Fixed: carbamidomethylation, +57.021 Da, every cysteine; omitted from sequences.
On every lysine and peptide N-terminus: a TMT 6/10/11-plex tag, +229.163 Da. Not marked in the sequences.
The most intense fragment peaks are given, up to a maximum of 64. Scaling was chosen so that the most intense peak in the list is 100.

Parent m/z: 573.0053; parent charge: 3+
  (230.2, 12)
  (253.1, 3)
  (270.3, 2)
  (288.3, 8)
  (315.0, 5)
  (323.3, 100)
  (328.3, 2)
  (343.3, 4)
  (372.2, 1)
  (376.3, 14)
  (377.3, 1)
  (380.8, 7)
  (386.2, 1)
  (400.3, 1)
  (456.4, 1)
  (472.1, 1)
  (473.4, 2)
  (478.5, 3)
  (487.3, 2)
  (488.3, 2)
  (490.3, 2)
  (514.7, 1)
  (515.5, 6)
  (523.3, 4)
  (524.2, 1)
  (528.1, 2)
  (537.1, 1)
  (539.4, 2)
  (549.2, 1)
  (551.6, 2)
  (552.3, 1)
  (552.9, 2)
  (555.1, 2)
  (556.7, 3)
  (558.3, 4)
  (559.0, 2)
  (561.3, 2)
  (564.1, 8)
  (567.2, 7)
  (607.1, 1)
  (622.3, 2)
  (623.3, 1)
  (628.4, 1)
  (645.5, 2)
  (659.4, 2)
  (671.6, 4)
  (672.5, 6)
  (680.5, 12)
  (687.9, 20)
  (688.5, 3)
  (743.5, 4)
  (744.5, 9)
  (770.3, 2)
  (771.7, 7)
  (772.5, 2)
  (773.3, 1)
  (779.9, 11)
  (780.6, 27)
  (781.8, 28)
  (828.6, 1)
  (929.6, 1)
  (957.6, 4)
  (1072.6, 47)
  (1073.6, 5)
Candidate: IGGTNVGEDIRK
Assignment confidence: 99%
Mods: only the fixed ones
Molecular formula: C68[13C]8H131N19[15N]2O23
Mass error: +0.3 ppm
Backbone bonds with an ion: 9 of 11
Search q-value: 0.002
Protein match: Eukaryotic initiation factor 4A-III (EIF4A3, P38919)
Position in protein: 141-152
Species: Homo sapiens
Peptide ends: one end was not made by the enzyme
Residues whose order the peaks leave open: G3-T4, I10-R11
Fragment ions:
y3++: 323.3
b1: 343.3
y1: 376.3
y1 isotope: 377.3
y4++: 380.8
y7++: 523.3
b4: 558.3
y10++: 659.4
b11++: 671.6
b5: 672.5
y11++: 687.9
b6: 771.7
b6 isotope: 772.5
b7: 828.6
b8: 957.6
b9: 1072.6
b9 isotope: 1073.6

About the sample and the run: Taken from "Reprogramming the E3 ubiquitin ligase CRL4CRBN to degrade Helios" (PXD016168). Derived from Homo sapiens. The sample: run type: fraction series; strain: Jurkat; material: cells; health: T-cell acute lymphoblastic leukemia cell line; time: 4 hours; tmt channels: vehicle (DMSO) x3, ALV1 1 µM, ALV2 1 µM; fraction: 12. Proteolysis: trypsin. Instrument = Orbitrap Fusion Lumos; fragmentation = CID. Fragment masses are of low resolution, good to about 0.5 m/z.